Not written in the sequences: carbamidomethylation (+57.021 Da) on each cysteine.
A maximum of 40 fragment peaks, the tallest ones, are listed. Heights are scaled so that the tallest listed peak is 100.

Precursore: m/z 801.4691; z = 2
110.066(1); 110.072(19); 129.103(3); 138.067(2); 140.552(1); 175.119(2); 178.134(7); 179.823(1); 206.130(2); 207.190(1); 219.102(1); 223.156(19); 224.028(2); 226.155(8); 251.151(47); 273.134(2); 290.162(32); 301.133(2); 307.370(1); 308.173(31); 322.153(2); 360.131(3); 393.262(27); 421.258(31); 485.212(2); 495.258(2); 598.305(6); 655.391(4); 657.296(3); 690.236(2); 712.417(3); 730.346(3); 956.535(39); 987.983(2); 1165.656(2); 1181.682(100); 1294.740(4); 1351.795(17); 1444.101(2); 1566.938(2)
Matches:
1. HLGIPKPFGPVINGR | secure
Modifications: none
Precursor mass error: +2.2 ppm
Intensity explained: 86%
Labelled peaks: 175.119 (y1), 655.391 (y6), 712.417 (y7), 956.535 (y9), 1181.682 (y11), 1351.795 (y13), 251.151 (b2), 308.173 (b3), 421.258 (b4), 290.162 (b3-H2O), 223.156 (a2), 393.262 (a4), 226.155 (internal-PK), 110.072 (imm(H))

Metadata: The sample analysed here came from Homo sapiens. The proteins underwent trypsin digestion. The fragments were produced by HCD.